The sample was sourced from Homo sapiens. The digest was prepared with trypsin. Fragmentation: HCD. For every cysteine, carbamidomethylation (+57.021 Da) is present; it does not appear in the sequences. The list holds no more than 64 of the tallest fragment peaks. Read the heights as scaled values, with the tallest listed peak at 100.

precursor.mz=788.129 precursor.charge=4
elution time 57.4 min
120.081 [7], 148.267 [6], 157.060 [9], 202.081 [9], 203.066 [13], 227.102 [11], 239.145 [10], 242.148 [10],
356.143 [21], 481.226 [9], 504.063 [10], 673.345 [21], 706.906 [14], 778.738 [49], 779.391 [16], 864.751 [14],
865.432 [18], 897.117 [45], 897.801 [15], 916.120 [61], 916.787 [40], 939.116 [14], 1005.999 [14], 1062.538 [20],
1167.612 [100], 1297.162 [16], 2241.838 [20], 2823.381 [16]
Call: DSNSGPEEPLLEEEEKQWGPLEREPVR, probability 0.60
Measured neutral mass: 3148.487 Da
Identified fragments: 202.081 is internal SN | 203.066 is b2 | 227.102 is internal PE | 356.143 is internal PEE | 778.738 is y19 3+ | 897.117 is y22 3+ | 916.120 is y23 3+ | 1005.999 is y16 2+ | 1062.538 is y17 2+ | 1167.612 is y19 2+